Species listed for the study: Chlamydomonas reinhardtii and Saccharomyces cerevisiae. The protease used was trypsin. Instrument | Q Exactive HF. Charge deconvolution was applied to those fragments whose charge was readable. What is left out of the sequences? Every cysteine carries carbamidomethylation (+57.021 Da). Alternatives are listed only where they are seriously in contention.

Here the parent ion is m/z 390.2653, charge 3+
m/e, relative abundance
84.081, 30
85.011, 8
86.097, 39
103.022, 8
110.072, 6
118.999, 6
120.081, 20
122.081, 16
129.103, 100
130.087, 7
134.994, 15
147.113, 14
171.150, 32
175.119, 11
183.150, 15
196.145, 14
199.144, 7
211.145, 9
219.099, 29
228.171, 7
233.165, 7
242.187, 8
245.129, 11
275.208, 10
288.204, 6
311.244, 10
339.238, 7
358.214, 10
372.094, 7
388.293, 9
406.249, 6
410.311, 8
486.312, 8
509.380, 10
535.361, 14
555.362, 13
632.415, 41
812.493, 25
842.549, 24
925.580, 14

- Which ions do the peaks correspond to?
  147.113: y1
275.208: y2
388.293: y3
535.361: y4
632.415: y5
842.549: y7
199.144: b2
129.103: y1-H2O
130.087: y1-NH3
171.150: a2
339.238: int. KPL
358.214: int. LPF
486.312: int. PFLK
84.081: imm(K-NH3)
86.097: imm(L/I)
120.081: imm(F)

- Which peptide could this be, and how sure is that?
  VVKPLPFLKK
Confidence in the match: very high

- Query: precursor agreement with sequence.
  The computed m/z is 390.2654; the error is therefore -0.2 ppm.

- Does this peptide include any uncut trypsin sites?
  Yes, 1: after K9.

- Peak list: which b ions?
  b2.